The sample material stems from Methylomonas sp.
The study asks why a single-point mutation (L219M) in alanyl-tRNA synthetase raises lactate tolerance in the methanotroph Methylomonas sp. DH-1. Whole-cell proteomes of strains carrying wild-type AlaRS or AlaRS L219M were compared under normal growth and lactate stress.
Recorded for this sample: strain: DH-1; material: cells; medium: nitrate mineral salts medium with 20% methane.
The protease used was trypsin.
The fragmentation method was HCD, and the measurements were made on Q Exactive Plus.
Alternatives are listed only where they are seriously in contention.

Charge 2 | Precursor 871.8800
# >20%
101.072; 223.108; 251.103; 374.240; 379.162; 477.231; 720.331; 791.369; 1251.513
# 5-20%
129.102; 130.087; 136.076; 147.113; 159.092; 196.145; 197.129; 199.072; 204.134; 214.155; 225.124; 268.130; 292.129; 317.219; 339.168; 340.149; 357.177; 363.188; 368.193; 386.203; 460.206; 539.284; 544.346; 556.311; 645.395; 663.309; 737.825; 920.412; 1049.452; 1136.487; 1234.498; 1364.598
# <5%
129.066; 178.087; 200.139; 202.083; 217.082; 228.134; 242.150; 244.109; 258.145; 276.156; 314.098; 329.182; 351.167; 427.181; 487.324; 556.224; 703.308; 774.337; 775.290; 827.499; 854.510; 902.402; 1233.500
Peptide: SYQIDSEEAGWNSEK
Chance of being right: 0.99
Bonds covered: 13 of 14; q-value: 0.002; Peptide ends: one end was not made by the enzyme; Order not fixed by the main ion series: S1-Y2
Ions assigned: 101.07 [Q immonium] | 129.07 [internal AG] | 129.10 [y1-H2O] | 130.09 [y1-NH3] | 136.08 [Y immonium] | 147.11 [y1] | 159.09 [W immonium] | 199.07 [internal SE-H2O] | 202.08 [internal NS] | 214.16 [internal QI-CO] | 217.08 [internal SE] | 223.11 [a2] | 242.15 [internal QI] | 244.11 [internal GW] | 251.10 [b2] | 258.15 [y2-H2O] | 276.16 [y2] | 292.13 [internal YQ] | 351.17 [a3] | 357.18 [internal QID] | 363.19 [y3] | 379.16 [b3] | 460.21 [y4-NH3] | 477.23 [y4] | 663.31 [y5] | 703.31 [y6-NH3] | 720.33 [y6] | 737.83 [y13-H2O(2+)] | 774.34 [y7-NH3] | 791.37 [y7] | 902.40 [y8-H2O] | 920.41 [y8] | 1049.45 [y9] | 1136.49 [y10] | 1233.50 [y11-H2O] | 1234.50 [y11-NH3] | 1251.51 [y11] | 1364.60 [y12]